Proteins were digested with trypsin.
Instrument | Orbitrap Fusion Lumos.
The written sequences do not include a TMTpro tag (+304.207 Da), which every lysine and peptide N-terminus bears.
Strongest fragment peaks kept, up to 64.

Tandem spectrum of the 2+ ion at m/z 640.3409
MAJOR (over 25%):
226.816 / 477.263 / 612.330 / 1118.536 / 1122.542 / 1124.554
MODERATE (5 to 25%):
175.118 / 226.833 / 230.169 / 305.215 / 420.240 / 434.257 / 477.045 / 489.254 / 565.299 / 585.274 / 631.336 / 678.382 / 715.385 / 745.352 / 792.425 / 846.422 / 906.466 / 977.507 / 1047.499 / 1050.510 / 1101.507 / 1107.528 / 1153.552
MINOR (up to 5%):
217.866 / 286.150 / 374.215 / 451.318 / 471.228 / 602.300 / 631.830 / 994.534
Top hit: Q[+0.9840]MLNNAQR
Estimated probability: 0.99
PTMs: deamidation on Q1
Share of listed intensity explained: 25%
Bonds covered: 7 of 7
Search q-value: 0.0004
Order not fixed by the main ion series: none
Peak labels:
175.118 y1
374.215 y3
602.300 y5
715.385 y6
846.422 y7
434.257 b1
565.299 b2
678.382 b3
792.425 b4
906.466 b5
977.507 b6
286.150 y2-NH3
471.228 y4-NH3
585.274 y5-NH3
631.336 precursor-H2O++
631.830 precursor-NH3++
305.215 intact tag